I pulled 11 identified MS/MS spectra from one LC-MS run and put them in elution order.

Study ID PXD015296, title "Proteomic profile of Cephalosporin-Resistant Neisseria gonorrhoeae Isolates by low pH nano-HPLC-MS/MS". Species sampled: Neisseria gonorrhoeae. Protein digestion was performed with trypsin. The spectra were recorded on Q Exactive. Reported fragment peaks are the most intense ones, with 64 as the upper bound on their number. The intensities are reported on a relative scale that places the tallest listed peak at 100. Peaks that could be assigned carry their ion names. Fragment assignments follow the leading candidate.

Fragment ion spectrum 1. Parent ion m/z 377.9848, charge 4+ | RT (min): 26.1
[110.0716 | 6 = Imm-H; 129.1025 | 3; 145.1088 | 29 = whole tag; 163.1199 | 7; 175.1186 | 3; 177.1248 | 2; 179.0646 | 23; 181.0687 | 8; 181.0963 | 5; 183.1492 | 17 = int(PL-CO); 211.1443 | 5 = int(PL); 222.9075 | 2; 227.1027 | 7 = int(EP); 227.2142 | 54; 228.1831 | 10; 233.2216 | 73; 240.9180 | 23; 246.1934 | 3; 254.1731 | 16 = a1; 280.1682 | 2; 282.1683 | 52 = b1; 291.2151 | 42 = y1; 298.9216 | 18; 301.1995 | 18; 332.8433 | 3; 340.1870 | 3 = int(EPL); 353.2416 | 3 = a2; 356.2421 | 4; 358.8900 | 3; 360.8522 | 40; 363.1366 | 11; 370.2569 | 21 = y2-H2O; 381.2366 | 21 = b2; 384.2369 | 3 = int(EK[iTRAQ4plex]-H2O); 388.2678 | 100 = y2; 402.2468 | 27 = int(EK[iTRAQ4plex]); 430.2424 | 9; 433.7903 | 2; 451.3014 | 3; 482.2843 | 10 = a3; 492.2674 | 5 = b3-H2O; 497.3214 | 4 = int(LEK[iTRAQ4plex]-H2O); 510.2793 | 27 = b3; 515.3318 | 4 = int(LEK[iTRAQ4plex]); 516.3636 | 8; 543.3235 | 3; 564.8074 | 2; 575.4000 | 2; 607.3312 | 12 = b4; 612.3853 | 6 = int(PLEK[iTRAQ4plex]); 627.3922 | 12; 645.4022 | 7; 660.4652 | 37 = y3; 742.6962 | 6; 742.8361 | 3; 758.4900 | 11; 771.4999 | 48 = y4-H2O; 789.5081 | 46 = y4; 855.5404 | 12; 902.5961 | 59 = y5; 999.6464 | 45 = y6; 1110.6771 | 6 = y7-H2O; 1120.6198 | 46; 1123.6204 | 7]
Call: [iTRAQ4plex]-HVEPLEK[iTRAQ4plex]PK[iTRAQ4plex]
Match confidence: almost certain, 99%
Monoisotopic mass: 1507.9088 Da | Protein: DNA topoisomerase 1 (topA, A0AB74E9J4) | Residues: 673-681 | Residues the ladder does not order: none

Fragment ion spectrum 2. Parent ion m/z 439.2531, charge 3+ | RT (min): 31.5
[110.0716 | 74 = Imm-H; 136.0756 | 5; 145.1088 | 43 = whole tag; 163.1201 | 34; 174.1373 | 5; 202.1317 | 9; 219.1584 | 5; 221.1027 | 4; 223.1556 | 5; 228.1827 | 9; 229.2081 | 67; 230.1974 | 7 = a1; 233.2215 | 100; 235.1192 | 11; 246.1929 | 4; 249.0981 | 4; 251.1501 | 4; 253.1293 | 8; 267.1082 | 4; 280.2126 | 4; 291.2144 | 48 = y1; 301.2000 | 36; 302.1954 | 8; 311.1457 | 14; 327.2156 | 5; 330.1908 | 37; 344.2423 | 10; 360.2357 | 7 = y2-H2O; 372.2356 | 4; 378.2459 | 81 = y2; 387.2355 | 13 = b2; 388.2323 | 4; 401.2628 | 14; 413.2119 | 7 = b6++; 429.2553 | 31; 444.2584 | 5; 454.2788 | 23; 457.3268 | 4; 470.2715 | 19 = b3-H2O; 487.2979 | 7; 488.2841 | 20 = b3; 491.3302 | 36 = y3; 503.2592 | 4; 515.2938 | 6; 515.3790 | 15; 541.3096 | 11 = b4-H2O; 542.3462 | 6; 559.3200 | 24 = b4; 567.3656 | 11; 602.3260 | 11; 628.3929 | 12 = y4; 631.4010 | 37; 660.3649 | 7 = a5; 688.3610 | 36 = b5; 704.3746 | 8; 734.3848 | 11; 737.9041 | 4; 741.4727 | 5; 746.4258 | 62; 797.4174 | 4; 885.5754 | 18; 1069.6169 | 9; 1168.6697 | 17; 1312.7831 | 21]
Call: [iTRAQ4plex]-IETAEHLSK[iTRAQ4plex]
Match confidence: almost certain, 99%
Monoisotopic mass: 1314.7387 Da | Protein: TraG (traG, D5K9J8) | Residues: 506-514 | Residues the ladder does not order: I1-E2
Another precursor seems to contribute: [iTRAQ4plex]-VK[iTRAQ4plex]DDLYK[iTRAQ4plex] (3+, m/z 438.27): 454.28 is y2, 567.37 is y3, 631.40 is b3, 746.43 is b4, 797.42 is y5, 1069.62 is y6

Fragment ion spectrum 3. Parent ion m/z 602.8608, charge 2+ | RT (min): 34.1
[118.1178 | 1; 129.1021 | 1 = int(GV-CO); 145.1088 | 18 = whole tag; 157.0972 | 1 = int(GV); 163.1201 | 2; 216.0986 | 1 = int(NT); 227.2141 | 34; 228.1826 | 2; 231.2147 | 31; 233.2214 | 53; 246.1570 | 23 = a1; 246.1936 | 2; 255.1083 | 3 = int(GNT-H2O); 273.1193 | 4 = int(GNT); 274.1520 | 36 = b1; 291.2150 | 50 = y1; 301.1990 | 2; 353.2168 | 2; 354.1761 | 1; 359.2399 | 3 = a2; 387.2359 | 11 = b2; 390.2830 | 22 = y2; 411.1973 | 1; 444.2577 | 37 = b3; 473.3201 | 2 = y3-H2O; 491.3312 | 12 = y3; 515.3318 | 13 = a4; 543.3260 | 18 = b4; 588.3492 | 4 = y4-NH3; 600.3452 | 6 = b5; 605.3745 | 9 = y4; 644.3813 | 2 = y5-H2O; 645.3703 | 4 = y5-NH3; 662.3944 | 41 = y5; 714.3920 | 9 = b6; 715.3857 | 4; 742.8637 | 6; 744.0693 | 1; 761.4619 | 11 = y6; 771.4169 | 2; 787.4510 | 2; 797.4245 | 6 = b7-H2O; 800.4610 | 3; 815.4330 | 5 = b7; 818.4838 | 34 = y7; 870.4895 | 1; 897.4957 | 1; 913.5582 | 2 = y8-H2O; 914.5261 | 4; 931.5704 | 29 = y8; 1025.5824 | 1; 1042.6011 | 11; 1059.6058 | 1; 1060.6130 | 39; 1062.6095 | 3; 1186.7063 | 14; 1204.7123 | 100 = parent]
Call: [iTRAQ4plex]-ELGVGNTVK[iTRAQ4plex]
Match confidence: almost certain, 99%
Monoisotopic mass: 1203.7067 Da | Residues the ladder does not order: none

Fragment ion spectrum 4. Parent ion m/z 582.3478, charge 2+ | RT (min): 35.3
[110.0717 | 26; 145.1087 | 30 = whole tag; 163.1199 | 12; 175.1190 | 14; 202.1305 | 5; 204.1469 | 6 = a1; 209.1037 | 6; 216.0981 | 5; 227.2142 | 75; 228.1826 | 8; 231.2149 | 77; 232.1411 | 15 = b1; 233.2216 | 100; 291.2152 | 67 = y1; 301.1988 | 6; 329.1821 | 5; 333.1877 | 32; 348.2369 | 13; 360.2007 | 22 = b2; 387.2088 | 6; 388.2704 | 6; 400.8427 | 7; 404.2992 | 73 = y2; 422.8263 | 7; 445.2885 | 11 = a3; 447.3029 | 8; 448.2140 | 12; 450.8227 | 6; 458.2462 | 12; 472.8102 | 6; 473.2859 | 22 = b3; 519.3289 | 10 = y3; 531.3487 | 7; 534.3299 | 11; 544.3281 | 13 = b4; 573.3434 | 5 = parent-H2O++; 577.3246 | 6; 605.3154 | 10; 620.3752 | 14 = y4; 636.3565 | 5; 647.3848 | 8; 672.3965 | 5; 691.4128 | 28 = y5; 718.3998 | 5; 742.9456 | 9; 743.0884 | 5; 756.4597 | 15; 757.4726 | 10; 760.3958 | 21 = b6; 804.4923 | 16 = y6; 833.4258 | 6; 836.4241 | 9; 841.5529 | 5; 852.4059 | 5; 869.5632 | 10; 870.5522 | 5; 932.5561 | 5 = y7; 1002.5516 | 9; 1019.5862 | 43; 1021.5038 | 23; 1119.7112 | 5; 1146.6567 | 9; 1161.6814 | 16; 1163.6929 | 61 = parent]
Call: [iTRAQ4plex]-SQLATDLK[iTRAQ4plex]
Match confidence: almost certain, 99%
Monoisotopic mass: 1162.6801 Da | Residues the ladder does not order: none

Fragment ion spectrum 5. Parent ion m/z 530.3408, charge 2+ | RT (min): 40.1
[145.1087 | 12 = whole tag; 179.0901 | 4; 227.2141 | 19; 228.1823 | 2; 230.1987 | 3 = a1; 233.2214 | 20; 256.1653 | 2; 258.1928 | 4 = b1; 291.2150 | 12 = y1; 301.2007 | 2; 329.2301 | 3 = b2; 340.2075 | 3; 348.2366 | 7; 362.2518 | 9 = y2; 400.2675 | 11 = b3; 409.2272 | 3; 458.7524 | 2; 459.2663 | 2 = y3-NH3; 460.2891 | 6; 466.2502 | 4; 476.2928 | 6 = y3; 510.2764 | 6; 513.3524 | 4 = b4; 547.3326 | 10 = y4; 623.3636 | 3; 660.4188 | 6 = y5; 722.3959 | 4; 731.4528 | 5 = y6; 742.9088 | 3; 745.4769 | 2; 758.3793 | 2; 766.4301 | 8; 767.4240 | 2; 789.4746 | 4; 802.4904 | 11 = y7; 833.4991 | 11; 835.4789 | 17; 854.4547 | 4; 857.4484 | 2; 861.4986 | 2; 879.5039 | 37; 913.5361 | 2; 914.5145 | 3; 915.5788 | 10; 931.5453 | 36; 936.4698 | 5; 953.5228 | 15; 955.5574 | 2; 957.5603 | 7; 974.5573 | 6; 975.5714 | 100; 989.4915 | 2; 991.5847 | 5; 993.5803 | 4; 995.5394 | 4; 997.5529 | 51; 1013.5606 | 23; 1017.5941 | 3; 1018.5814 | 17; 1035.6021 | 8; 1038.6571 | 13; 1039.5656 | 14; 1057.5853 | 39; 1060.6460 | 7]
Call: [iTRAQ4plex]-IAALANAK[iTRAQ4plex]
Match confidence: highly likely, 90%
Monoisotopic mass: 1058.6692 Da | Residues the ladder does not order: none

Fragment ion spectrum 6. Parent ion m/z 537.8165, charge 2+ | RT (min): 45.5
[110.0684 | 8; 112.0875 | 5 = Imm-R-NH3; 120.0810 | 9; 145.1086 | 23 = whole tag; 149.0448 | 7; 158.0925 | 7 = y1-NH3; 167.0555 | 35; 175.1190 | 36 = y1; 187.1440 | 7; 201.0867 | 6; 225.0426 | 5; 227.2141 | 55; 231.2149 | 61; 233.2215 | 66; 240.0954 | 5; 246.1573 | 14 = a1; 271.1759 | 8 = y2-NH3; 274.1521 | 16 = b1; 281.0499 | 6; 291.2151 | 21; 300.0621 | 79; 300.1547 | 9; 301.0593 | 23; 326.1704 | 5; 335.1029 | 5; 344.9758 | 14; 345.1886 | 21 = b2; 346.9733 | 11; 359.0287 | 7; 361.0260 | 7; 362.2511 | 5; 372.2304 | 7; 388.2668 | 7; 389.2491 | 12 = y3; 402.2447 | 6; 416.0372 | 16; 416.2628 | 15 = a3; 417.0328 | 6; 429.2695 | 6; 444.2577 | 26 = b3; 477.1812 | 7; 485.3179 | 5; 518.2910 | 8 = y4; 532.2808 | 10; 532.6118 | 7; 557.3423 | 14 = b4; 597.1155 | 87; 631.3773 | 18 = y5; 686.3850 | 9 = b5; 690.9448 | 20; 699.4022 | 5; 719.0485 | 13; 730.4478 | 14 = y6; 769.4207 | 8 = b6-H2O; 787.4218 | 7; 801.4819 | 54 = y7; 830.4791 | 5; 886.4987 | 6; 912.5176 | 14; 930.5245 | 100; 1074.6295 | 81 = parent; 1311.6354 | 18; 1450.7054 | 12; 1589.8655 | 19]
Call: [iTRAQ4plex]-EAVLETIR
Match confidence: almost certain, 99%
Monoisotopic mass: 1073.6203 Da | Protein: 2,3,4,5-tetrahydropyridine-2,6-dicarboxylate N-succinyltransferase (dapD, Q5F695) | Residues: 28-35 | Residues the ladder does not order: T6-I7

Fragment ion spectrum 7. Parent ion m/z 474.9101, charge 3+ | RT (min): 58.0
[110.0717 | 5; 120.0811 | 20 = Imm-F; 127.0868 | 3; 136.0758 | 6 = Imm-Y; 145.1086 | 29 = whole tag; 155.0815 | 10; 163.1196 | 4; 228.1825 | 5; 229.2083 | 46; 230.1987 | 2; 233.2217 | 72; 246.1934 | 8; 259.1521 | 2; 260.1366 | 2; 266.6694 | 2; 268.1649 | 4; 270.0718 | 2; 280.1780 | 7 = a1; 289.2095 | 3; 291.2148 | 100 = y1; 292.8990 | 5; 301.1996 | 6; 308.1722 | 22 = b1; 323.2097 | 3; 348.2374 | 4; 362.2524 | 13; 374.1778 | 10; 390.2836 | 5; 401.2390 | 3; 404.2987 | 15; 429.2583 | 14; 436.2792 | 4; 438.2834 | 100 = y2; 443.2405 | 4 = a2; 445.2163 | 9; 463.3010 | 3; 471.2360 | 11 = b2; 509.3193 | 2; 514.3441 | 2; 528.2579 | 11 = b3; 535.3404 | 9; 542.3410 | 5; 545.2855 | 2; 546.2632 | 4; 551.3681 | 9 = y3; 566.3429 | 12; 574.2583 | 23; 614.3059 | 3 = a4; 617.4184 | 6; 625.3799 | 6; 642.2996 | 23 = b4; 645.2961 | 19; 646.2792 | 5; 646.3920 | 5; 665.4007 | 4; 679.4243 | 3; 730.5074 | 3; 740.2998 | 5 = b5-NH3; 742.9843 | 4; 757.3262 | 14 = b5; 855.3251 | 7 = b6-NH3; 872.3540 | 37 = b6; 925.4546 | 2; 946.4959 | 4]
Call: [iTRAQ4plex]-YYGNDDIFK[iTRAQ4plex]
Match confidence: almost certain, 99%
Monoisotopic mass: 1421.7071 Da | Residues the ladder does not order: none

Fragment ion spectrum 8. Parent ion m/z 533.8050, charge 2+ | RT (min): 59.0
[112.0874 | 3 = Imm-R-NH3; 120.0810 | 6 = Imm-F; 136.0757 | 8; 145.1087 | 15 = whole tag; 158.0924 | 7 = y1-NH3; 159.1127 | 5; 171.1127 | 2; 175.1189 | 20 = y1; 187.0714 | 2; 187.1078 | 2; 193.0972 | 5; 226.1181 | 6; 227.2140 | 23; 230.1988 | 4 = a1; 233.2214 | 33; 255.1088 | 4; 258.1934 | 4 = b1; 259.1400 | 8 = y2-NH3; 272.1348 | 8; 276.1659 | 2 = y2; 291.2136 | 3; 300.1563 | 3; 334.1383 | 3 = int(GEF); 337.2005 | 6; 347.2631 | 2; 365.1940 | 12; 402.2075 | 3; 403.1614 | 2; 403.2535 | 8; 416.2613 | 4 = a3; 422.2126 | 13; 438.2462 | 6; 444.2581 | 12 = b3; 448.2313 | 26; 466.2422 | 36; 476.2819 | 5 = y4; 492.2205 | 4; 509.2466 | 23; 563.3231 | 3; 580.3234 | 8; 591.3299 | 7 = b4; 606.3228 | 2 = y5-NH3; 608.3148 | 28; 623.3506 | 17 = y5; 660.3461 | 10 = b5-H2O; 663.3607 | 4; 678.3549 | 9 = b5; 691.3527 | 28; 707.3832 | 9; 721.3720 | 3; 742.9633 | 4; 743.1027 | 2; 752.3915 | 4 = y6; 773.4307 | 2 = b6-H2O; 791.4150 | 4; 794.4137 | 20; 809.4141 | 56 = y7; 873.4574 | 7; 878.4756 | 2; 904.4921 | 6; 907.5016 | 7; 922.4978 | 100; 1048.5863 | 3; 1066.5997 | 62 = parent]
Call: [iTRAQ4plex]-LGEFSLTR
Match confidence: almost certain, 99%
Monoisotopic mass: 1065.5940 Da | Protein: Small ribosomal subunit protein uS19 (rpsS, Q5F5T1) | Residues: 71-78 | Residues the ladder does not order: none
Another precursor seems to contribute: [iTRAQ4plex]-GYTPQISVVGYNR (3+, m/z 533.29): 365.19 is b2, 466.24 is b3, 509.25 is y4, 608.31 is y5, 691.35 is b5, 707.38 is y6, 794.41 is y7, 907.50 is y8

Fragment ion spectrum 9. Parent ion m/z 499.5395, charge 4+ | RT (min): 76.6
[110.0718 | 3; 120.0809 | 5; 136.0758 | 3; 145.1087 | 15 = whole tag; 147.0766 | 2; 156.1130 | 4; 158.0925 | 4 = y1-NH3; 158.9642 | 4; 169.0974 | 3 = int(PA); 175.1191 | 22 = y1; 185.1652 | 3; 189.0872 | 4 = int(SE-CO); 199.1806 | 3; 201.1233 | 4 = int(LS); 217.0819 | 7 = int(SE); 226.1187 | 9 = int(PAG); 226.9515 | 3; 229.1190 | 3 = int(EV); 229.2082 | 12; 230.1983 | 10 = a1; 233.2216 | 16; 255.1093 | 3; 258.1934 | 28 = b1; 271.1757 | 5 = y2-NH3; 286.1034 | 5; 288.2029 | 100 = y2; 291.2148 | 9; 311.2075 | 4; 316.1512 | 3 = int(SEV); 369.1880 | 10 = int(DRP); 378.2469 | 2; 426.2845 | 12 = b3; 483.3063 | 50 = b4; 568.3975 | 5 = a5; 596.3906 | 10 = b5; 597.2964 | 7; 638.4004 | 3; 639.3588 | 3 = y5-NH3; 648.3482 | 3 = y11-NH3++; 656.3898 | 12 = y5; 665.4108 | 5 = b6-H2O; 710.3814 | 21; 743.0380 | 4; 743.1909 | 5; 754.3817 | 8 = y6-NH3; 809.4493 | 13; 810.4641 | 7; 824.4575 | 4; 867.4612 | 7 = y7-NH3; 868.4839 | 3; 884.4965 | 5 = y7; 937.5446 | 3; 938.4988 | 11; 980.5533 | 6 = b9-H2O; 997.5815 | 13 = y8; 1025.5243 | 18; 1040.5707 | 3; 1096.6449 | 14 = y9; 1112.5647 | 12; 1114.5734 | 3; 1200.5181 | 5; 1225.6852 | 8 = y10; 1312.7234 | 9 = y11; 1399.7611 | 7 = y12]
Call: [iTRAQ4plex]-LPAGLSSEVLLDRPDIR
Match confidence: almost certain, 99%
Monoisotopic mass: 1994.1282 Da | Protein: Outer membrane efflux protein (mtrE, A0AB74EBB6) | Residues: 269-285 | Residues the ladder does not order: P2-A3, L11-D12, R13-D15

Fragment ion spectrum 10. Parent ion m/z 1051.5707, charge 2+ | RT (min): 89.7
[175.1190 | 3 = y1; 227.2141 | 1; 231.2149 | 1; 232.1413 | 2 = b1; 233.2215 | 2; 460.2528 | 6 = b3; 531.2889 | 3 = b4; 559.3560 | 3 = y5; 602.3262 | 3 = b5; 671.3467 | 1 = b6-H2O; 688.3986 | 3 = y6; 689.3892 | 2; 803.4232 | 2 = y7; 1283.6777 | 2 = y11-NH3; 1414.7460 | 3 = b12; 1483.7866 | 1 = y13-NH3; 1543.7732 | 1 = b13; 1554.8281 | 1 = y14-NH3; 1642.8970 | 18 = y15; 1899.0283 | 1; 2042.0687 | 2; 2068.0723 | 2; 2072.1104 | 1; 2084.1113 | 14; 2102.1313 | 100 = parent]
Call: [iTRAQ4plex]-SIDAASLNNLRDELASIR
Match confidence: highly likely, 90%
Monoisotopic mass: 2101.1249 Da | Residues the ladder does not order: I2-D3, S6-R11, L14-I17

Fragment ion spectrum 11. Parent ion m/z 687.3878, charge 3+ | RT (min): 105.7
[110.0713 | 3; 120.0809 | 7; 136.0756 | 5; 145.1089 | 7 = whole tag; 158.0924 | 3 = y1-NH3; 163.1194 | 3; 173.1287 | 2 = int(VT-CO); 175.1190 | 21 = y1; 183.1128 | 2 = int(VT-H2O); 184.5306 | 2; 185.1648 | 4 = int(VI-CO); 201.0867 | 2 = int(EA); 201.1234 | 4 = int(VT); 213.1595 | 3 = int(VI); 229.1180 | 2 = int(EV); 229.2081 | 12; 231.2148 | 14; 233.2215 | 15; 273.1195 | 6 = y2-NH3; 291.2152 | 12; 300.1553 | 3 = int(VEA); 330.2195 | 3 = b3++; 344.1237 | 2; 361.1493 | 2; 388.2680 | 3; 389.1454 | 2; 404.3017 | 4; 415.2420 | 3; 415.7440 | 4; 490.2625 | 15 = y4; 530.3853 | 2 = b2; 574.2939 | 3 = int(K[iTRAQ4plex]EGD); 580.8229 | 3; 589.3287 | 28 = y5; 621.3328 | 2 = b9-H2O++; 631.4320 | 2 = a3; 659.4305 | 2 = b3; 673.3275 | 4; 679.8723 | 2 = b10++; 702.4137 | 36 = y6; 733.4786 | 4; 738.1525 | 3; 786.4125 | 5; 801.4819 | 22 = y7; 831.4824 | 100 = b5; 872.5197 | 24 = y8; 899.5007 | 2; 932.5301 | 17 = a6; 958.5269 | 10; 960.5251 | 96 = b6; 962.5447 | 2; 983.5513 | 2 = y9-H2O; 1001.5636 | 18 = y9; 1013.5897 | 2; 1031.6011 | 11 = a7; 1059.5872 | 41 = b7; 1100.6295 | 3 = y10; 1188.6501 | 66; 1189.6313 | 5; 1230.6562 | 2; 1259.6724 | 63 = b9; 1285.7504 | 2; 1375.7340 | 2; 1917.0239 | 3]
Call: [iTRAQ4plex]-LK[iTRAQ4plex]EGDEVEAVIVTVDR
Match confidence: almost certain, 99%
Monoisotopic mass: 2059.1405 Da | Residues the ladder does not order: L1-K2, G4-D5, T13-D15